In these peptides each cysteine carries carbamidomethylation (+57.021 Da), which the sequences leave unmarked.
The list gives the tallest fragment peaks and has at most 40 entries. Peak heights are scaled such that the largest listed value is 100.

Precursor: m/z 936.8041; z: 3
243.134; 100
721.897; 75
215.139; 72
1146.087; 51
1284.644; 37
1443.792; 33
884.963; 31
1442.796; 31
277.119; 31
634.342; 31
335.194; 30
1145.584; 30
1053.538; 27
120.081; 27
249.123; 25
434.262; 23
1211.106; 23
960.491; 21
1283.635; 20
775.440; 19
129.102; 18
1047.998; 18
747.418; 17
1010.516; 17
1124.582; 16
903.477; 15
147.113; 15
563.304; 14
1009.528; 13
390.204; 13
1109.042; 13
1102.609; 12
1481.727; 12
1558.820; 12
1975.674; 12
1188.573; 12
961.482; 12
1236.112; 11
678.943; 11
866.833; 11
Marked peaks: {"120.081": "Imm-F", "129.102": "y1-H2O", "147.113": "y1", "215.139": "a2", "243.134": "b2", "249.123": "internal EF-CO", "277.119": "internal EF", "335.194": "y3", "390.204": "b3", "434.262": "y4", "563.304": "y5", "634.342": "y6", "721.897": "y13++", "1009.528": "y18++", "1102.609": "y10", "1145.584": "y21++", "1146.087": "y21++ isotope", "1283.635": "y23++", "1442.796": "y13", "1443.792": "y13 isotope"}
Peptide call: IEFEGQSVDFVDPN(+0.98)KQNLIAEVSTK
Assignment confidence: highly likely, 90%
Other contenders: none
Mods: deamidation on N14; Bonds covered: 11 of 24; Protein match: Carbamoyl-phosphate synthase [ammonia], mitochondrial (Cps1, Q8C196); Residues: 183-207; Organism: Mus musculus; Order taken from the database: I1-E2, G5-S7, V8-D12, P13-K15, Q16-I19, S23-T24

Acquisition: Sample organism: Mus musculus. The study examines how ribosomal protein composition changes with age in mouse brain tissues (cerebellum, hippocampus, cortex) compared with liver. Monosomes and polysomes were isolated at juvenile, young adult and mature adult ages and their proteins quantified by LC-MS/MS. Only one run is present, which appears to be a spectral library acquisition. Sample conditions: strain: CD-1 IGS. Proteins were subjected to digestion with trypsin. The spectra were recorded on Orbitrap Fusion.